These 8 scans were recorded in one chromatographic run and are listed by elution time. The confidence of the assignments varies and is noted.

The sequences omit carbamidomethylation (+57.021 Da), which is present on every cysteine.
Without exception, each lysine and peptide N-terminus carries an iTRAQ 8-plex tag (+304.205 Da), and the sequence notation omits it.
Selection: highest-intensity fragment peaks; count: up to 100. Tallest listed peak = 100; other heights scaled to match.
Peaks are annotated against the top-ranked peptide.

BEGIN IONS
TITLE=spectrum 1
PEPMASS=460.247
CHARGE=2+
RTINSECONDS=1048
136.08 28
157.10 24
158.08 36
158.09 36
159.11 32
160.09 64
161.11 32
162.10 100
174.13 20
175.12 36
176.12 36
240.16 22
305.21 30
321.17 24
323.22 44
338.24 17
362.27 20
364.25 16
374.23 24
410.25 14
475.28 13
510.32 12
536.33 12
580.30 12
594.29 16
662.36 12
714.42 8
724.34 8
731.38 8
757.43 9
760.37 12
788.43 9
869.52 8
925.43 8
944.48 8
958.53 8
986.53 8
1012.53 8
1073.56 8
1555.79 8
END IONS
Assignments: no assignments
Best match: unknown

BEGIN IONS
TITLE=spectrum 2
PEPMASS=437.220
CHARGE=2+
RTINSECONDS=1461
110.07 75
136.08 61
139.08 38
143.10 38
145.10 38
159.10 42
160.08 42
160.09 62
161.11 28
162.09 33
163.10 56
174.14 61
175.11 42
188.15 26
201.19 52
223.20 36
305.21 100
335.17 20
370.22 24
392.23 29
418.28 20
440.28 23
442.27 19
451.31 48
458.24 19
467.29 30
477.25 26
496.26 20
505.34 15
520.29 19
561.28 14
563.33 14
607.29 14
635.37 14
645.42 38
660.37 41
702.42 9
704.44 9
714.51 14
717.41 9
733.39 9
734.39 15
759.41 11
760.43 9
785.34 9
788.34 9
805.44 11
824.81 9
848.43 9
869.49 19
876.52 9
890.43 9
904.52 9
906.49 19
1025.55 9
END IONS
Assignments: no assignments
Best match: no peptide assigned

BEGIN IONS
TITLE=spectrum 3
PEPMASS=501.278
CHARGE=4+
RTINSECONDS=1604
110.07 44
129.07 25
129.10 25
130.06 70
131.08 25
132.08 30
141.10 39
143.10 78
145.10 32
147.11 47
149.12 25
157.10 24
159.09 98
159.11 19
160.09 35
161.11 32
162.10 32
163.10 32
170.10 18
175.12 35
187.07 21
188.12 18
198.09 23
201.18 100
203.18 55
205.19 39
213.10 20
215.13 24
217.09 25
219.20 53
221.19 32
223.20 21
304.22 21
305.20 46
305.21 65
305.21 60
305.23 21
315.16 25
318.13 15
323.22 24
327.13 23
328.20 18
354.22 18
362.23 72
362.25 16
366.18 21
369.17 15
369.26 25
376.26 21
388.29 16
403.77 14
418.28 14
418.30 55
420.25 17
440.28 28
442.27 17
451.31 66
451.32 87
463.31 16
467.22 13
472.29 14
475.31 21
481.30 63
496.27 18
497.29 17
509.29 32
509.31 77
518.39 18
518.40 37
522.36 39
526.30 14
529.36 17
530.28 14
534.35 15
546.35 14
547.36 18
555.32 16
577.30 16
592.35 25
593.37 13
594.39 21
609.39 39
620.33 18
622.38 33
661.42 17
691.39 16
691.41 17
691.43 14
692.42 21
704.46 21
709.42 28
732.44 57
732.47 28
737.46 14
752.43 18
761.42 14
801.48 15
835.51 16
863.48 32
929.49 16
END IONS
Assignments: no assignments
Best match: unassigned

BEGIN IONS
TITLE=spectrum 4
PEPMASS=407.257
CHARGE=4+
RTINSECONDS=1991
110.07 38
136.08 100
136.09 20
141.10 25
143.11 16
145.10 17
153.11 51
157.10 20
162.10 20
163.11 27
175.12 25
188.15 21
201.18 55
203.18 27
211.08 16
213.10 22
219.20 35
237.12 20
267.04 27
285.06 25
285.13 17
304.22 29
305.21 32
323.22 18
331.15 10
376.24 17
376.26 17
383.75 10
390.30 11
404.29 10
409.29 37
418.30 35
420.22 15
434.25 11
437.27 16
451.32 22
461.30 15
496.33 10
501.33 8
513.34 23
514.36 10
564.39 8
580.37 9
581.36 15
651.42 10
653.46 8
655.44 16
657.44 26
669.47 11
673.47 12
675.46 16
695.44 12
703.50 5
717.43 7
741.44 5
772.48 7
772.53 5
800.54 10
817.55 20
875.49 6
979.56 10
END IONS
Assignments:
136.08 → imm. Y
409.29 → y4++
418.30 → b1
305.21 → whole tag
175.12 → y1
817.55 → y4
581.36 → b2
390.30 → a1
800.54 → y4-NH3
Best match: IYIDPLKR, probability 35%

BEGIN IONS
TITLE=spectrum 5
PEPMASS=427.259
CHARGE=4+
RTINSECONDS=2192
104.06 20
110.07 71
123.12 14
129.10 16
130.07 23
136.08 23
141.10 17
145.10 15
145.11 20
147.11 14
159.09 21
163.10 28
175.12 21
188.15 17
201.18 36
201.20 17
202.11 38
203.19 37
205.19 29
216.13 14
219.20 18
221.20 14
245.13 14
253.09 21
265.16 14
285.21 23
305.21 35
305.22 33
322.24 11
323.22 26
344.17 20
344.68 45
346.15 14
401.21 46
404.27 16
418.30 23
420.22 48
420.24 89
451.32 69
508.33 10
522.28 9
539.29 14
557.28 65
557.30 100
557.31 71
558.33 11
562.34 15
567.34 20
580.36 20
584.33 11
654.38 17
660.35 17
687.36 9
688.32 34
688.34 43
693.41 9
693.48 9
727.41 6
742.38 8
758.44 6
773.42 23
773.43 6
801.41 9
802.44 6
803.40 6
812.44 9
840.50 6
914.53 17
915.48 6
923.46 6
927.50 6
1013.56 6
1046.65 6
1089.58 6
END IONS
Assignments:
557.30 → b2
420.24 → b1
110.07 → imm. H
451.32 → y1
401.21 → b4++
688.34 → b3
305.21 → whole tag
580.36 → y2
660.35 → a3
562.34 → y2-H2O
539.29 → b2-H2O
801.41 → b4
1013.56 → b6
Best match: DHMLLVLEK, probability 90%

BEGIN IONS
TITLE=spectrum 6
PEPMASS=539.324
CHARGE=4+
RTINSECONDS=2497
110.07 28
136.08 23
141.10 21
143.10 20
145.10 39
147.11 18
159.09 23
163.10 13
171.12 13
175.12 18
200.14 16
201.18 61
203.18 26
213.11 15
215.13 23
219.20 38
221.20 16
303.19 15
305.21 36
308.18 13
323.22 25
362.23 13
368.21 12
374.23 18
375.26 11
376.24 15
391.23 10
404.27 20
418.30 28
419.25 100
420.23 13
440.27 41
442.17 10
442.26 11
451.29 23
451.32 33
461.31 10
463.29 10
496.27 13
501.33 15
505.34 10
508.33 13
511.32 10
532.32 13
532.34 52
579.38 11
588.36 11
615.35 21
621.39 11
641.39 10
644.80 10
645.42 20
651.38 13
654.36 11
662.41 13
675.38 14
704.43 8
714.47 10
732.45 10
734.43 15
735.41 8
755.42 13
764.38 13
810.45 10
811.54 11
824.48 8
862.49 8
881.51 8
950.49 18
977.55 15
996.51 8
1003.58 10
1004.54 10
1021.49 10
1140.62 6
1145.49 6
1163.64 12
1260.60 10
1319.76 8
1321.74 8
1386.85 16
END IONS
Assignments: no assignments
Best match: unassigned

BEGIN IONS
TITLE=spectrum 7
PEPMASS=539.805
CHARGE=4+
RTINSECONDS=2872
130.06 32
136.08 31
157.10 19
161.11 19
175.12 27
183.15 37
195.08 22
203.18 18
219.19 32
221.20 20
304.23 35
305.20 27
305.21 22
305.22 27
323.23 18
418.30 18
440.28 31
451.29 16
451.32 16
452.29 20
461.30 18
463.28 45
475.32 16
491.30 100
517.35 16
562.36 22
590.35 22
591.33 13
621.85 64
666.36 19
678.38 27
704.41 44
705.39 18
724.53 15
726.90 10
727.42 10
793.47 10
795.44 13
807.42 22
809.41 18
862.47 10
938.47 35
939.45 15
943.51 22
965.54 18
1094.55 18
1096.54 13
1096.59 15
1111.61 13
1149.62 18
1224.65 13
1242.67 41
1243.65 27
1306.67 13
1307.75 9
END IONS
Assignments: no assignments
Best match: no confident match

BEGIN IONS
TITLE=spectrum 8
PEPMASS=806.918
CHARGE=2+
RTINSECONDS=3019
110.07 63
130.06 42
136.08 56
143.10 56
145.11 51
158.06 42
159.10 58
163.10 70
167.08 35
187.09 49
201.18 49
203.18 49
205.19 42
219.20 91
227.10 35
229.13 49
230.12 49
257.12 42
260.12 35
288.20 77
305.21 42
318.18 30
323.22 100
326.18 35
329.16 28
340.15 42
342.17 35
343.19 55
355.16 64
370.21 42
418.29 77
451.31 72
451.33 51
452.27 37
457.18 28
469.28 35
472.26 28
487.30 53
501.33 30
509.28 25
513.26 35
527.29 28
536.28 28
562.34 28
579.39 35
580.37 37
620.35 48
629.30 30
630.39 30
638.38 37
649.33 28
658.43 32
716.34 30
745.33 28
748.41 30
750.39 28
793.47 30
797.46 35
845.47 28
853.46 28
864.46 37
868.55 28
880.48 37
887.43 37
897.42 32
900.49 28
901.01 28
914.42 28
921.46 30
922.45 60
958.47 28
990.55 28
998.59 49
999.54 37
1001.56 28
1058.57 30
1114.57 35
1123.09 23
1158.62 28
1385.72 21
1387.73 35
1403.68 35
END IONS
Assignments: no assignments
Best match: unassigned

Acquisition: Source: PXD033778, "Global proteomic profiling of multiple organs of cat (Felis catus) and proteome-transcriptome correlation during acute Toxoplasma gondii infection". Source species: Felis catus. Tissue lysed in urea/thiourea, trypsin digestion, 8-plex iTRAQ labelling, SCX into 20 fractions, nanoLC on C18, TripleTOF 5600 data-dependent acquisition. Conditions of this sample: time: 7 days post-infection. Enzyme: trypsin. For these measurements the instrument was TripleTOF 5600.